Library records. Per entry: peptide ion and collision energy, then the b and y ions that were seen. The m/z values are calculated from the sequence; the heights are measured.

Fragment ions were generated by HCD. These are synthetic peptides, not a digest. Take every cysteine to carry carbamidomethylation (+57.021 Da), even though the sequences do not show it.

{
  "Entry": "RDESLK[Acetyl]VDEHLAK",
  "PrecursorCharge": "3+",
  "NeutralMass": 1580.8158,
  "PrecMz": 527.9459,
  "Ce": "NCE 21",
  "mz": [147.1128, 218.1499, 234.6501, 299.1714, 331.2340, 356.6848, 386.2034, 401.1779, 406.2191, 435.7376, 468.2929, 488.2100, 491.2718, 493.2511, 547.8138, 597.3355, 601.2940, 626.3018, 682.8439, 712.3624, 713.3646, 718.3624, 771.3995, 811.4308, 870.4680, 981.5364, 985.4949],
  "ab": [16, 18, 7, 12, 6, 14, 96, 3, 31, 16, 12, 21, 41, 6, 3, 12, 36, 27, 51, 86, 14, 67, 54, 100, 8, 12, 9],
  "label": ["y1", "y2", "y4²⁺", "y5²⁺", "y3", "y6²⁺", "b6²⁺", "b3", "y7²⁺", "b7²⁺", "y4", "b4", "y8²⁺", "b8²⁺", "y9²⁺", "y5", "b5", "b10²⁺", "b11²⁺", "y6", "y12²⁺", "b12²⁺", "b6", "y7", "b7", "y8", "b8"]
}

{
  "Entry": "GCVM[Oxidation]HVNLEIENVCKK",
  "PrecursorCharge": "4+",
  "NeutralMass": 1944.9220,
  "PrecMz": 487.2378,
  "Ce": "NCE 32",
  "mz": [147.1128, 218.0594, 267.6570, 275.2078, 317.1278, 324.6785, 389.1998, 435.2384, 445.7419, 464.2124, 494.9293, 510.2632, 534.3068, 543.9411, 566.8052, 576.9639, 585.2758, 623.8267, 648.3497, 673.3608, 700.2905, 741.8903, 777.3923, 814.3334, 890.4764, 927.4175, 1019.5190, 1056.4601, 1246.6460],
  "ab": [77, 82, 9, 14, 5, 18, 23, 64, 36, 9, 32, 18, 36, 55, 18, 55, 5, 23, 100, 32, 5, 73, 77, 9, 50, 14, 18, 14, 9],
  "label": ["y1", "b2", "y4²⁺", "y2", "b3", "y5²⁺", "y6²⁺", "y3", "y7²⁺", "b8²⁺", "y12³⁺", "y8²⁺", "y4", "y13³⁺", "y9²⁺", "y14³⁺", "b10²⁺", "y10²⁺", "y5", "y11²⁺", "b6", "y12²⁺", "y6", "b7", "y7", "b8", "y8", "b9", "y10"]
}

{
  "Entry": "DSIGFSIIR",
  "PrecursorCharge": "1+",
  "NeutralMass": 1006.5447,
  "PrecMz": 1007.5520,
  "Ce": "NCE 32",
  "mz": [175.1190, 288.2030, 373.1718, 520.2402, 607.2722, 892.5251],
  "ab": [28, 4, 12, 6, 7, 100],
  "label": ["y1", "y2", "b4", "b5", "b6", "y8"]
}

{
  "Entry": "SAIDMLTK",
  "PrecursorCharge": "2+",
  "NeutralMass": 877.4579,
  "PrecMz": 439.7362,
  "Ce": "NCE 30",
  "mz": [147.1128, 159.0764, 248.1605, 272.1605, 360.7017, 361.2445, 387.1874, 492.2850, 607.3120, 720.3961, 791.4332],
  "ab": [8, 44, 37, 2, 5, 14, 1, 33, 89, 100, 12],
  "label": ["y1", "b2", "y2", "b3", "y6²⁺", "y3", "b4", "y4", "y5", "y6", "y7"]
}

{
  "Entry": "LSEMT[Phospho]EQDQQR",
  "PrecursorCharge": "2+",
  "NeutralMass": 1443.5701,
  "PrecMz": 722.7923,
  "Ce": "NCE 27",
  "mz": [175.1190, 201.1234, 303.1775, 330.1660, 431.2361, 461.2065, 546.2631, 622.7343, 666.2503, 674.3217, 803.3642, 984.3782, 1115.4187],
  "ab": [14, 10, 8, 20, 17, 11, 29, 10, 15, 100, 30, 18, 8],
  "label": ["y1", "b2", "y2", "b3", "y3", "b4", "y4", "y9²⁺", "y10²⁺", "y5", "y6", "y7", "y8"]
}

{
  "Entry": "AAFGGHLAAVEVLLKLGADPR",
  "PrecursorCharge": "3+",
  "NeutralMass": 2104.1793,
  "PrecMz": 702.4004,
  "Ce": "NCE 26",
  "mz": [175.1190, 272.1717, 512.7642, 515.2573, 541.2518, 562.2984, 618.8404, 628.3413, 654.3358, 655.3956, 725.3729, 726.4327, 756.4363, 795.9719, 824.4827, 869.5203, 895.4785, 908.5256, 917.5147, 1024.5210, 1123.5895, 1236.6736, 1349.7576],
  "ab": [1, 100, 1, 4, 2, 4, 3, 4, 3, 2, 2, 1, 2, 7, 2, 1, 2, 3, 77, 4, 3, 4, 4],
  "label": ["y1", "y2", "b11²⁺", "y5", "b6", "b12²⁺", "b13²⁺", "y6", "b7", "y12²⁺", "b8", "y14²⁺", "y7", "b16²⁺", "b17²⁺", "y8", "b10", "y18²⁺", "b19²⁺", "b11", "b12", "b13", "b14"]
}

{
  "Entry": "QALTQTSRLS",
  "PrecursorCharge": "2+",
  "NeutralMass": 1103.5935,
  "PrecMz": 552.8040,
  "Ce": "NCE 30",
  "mz": [106.0499, 200.1030, 219.1339, 313.1870, 346.1903, 375.2350, 396.7141, 453.2562, 462.2671, 563.3148, 691.3734, 792.4210, 905.5051, 976.5422],
  "ab": [13, 35, 8, 30, 6, 7, 14, 5, 25, 67, 59, 100, 56, 12],
  "label": ["y1", "b2", "y2", "b3", "y6²⁺", "y3", "y7²⁺", "y8²⁺", "y4", "y5", "y6", "y7", "y8", "y9"]
}

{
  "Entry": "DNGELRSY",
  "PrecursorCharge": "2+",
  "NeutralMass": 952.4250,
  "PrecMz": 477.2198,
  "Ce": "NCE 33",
  "mz": [182.0812, 230.0771, 269.1132, 287.0986, 416.1412, 425.2143, 538.2984, 667.3409, 685.3264, 724.3624, 772.3584],
  "ab": [17, 19, 9, 7, 1, 37, 100, 16, 2, 73, 2],
  "label": ["y1", "b2", "y2", "b3", "b4", "y3", "y4", "y5", "b6", "y6", "b7"]
}

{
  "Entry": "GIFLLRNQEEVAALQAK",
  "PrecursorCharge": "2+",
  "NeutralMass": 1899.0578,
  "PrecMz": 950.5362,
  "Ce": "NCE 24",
  "mz": [147.1128, 218.1499, 318.1812, 346.2085, 431.2653, 459.2926, 530.3297, 600.8222, 601.3668, 650.3564, 685.8750, 700.4504, 721.3936, 777.9355, 829.4778, 841.9648, 865.4834, 877.4834, 1071.5946, 1200.6372, 1299.7056, 1356.7230, 1370.7427, 1441.7798, 1554.8639, 1682.9225, 1753.9596],
  "ab": [12, 38, 7, 43, 6, 38, 33, 18, 22, 29, 73, 22, 100, 28, 14, 20, 12, 64, 13, 38, 38, 5, 35, 44, 59, 27, 7],
  "label": ["y1", "y2", "b3", "y3", "b4", "y4", "y5", "b10²⁺", "y6", "b11²⁺", "b12²⁺", "b6", "b13²⁺", "b14²⁺", "y8", "b15²⁺", "y15²⁺", "b16²⁺", "b9", "b10", "b11", "y12", "b12", "b13", "b14", "b15", "b16"]
}

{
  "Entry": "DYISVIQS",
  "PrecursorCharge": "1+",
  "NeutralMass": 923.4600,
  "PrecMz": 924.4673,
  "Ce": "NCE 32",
  "mz": [234.1084, 279.0975, 347.1925, 392.1816, 479.2137, 578.2820, 691.3661],
  "ab": [17, 100, 10, 52, 38, 13, 5],
  "label": ["y2", "b2", "y3", "b3", "b4", "b5", "b6"]
}